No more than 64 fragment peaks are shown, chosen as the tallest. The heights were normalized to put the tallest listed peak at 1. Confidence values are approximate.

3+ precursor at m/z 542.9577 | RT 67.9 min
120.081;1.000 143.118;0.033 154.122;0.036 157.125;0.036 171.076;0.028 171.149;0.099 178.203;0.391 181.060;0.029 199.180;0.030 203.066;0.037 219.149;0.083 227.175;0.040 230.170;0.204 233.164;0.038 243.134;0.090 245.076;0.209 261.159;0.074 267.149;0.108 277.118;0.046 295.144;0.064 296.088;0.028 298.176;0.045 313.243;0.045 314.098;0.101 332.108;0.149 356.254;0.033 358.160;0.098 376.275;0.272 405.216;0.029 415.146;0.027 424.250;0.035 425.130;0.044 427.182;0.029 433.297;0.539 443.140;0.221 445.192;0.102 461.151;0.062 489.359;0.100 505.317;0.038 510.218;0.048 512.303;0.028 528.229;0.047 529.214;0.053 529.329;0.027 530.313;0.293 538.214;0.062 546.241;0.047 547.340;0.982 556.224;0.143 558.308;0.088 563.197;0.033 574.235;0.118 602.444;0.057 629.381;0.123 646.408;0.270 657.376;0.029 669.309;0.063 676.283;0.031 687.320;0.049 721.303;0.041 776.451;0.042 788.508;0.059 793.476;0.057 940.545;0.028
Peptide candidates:
- ESDELIFFVNGK[TMT6plex], 98%
Calculated monoisotopic mass: 1625.8504 Da
Precursor mass error: +0.5 ppm
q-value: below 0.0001
Precursor neutral mass: 1625.851 Da
Identified fragments: 120.08 is Imm-F, 199.18 is internal LI-CO, 203.07 is internal SD, 227.18 is internal LI, 230.17 is tag ion, 233.16 is internal IF-CO, 243.13 is internal EL, 245.08 is internal DE, 261.16 is internal IF, 267.15 is internal FF-CO, 295.14 is internal FF, 314.10 is b3-H2O, 332.11 is b3, 358.16 is internal DEL, 376.28 is y1, 433.30 is y2, 443.14 is b4-H2O, 445.19 is internal SDEL, 461.15 is b4, 529.33 is y3-H2O, 530.31 is y3-NH3, 546.24 is a5, 547.34 is y3, 556.22 is b5-H2O, 574.24 is b5, 629.38 is y4-NH3, 646.41 is y4, 669.31 is b6-H2O, 687.32 is b6, 776.45 is y5-NH3, 793.48 is y5, 940.55 is y6

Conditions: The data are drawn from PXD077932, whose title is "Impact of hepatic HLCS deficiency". Organism(s): Mus musculus. Experimental condition: run type: fraction series; material: liver; genotype: Hlcs floxed; time: 24 h fasted; tmt mix: eGFP-injected control and iCre-injected Hlcs liver knockout; fraction: 14. The enzyme used for digestion was trypsin. The peptide ions were fragmented by HCD; the mass spectrometer was Orbitrap Fusion Lumos.